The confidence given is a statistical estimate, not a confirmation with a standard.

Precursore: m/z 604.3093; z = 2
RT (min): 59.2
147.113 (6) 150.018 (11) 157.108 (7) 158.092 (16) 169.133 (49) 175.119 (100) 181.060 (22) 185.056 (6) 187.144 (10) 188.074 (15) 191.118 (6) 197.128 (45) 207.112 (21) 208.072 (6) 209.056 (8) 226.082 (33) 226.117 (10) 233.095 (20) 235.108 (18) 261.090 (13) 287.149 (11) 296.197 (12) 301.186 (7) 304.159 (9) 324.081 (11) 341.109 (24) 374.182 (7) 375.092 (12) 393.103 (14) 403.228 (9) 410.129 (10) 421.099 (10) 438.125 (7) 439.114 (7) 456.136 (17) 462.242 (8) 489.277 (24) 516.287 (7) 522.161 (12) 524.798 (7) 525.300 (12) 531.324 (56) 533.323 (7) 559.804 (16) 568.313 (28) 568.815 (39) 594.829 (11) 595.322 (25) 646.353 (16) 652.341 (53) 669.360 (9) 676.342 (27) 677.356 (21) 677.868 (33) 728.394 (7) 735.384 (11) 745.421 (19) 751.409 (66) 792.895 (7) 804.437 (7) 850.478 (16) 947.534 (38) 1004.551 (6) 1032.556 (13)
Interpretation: MEPVVYGGISR
Reliability: confident, 99%
Competing matches: none
Molecular formula: C53H86N14O16S
Theoretical neutral mass: 1206.6067 Da
Share of listed intensity explained: 31%
Bond coverage: 6 of 10
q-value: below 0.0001
Protein match: N-acetyllactosaminide beta-1,6-N-acetylglucosaminyl-transferase (LOC100063291, A0A9L0R1I6)
Position in protein: 155-165
Protein's organism: Equus caballus
Neutral mass: 1206.604 Da
Order not fixed by the main ion series: M1-E2, G7-S10
Matched peaks: 157.108 (y1-H2O); 158.092 (y1-NH3); 175.119 (y1); 233.095 (a2); 261.090 (b2); 296.197 (internal PVV); 489.277 (y5); 652.341 (y6); 751.409 (y7); 850.478 (y8); 947.534 (y9)

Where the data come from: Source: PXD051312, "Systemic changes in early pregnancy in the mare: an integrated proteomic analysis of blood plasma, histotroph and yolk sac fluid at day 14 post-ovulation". Material from Equus caballus was analysed. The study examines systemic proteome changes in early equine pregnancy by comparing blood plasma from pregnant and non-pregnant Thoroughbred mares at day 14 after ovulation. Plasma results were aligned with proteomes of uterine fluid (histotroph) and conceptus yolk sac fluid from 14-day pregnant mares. The protein sample was treated with trypsin for digestion. Acquired with HCD fragmentation.